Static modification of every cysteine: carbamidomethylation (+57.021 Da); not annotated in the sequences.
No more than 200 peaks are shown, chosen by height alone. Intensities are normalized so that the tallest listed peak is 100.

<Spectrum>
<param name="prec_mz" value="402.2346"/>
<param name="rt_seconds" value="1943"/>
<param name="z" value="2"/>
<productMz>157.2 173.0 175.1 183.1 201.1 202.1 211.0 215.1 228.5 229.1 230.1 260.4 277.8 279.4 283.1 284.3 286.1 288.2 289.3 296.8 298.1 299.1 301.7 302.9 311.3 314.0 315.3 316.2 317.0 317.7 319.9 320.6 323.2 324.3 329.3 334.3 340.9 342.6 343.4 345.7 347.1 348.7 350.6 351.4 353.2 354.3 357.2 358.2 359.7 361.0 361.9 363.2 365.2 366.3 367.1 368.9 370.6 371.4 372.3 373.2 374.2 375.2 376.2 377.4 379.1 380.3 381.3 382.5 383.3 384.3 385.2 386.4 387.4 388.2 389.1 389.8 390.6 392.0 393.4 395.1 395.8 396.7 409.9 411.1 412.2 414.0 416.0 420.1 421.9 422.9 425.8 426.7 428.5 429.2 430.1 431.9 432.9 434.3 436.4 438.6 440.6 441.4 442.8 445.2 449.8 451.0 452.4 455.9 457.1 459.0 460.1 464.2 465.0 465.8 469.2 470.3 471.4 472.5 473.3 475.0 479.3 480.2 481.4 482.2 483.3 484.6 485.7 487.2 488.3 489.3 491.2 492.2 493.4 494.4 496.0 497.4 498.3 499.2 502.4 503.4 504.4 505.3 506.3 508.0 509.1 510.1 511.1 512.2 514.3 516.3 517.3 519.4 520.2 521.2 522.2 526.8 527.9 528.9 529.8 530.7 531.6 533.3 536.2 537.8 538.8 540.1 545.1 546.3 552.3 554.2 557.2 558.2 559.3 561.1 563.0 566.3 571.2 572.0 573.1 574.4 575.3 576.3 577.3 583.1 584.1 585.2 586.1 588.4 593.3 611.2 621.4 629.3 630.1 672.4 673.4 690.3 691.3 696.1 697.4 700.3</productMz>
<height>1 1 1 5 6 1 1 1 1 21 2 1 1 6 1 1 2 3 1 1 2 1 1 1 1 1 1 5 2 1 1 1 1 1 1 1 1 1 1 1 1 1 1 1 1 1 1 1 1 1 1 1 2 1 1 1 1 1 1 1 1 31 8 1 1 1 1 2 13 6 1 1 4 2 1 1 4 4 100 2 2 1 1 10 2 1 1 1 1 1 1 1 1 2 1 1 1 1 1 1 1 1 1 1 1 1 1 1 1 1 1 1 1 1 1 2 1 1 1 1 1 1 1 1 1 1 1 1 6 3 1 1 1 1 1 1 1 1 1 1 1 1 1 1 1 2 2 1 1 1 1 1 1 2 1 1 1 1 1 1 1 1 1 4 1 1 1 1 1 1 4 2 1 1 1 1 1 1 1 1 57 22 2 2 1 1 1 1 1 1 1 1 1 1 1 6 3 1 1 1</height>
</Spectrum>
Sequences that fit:
1. LDSISLR	very high, 99%
Monoisotopic mass: 802.4549 Da
Mass error: -0.3 ppm
Matched intensity: 61%
Backbone bonds with an ion: 4 of 6
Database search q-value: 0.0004
Protein: Collectin-12 (Colec12, Q8K4Q8)
Location: 394-400
Species: Mus musculus
Peak annotations: [(393.4, "prec-H2O++"), (575.3, "y5"), (375.2, "y3"), (576.3, "y5 isotope"), (229.1, "b2"), (411.1, "b4-H2O"), (376.2, "y3 isotope"), (690.3, "y6"), (488.3, "y4"), (201.1, "a2"), (316.2, "b3"), (557.2, "y5-H2O"), (691.3, "y6 isotope"), (489.3, "y4 isotope"), (429.2, "b4"), (412.2, "b4-H2O isotope"), (558.2, "y5-H2O isotope")]

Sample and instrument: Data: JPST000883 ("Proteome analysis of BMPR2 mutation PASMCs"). The sample analysed here came from Mus musculus. Experimental condition: material: pulmonary artery smooth muscle cells; genotype: BMPR2 mutant, PERK conditional knockout; treatment: hypoxia. The sample was digested using trypsin. The mass spectrometer used for acquisition was Orbitrap Fusion ETD. Expect fragment mass errors of up to 0.5 m/z.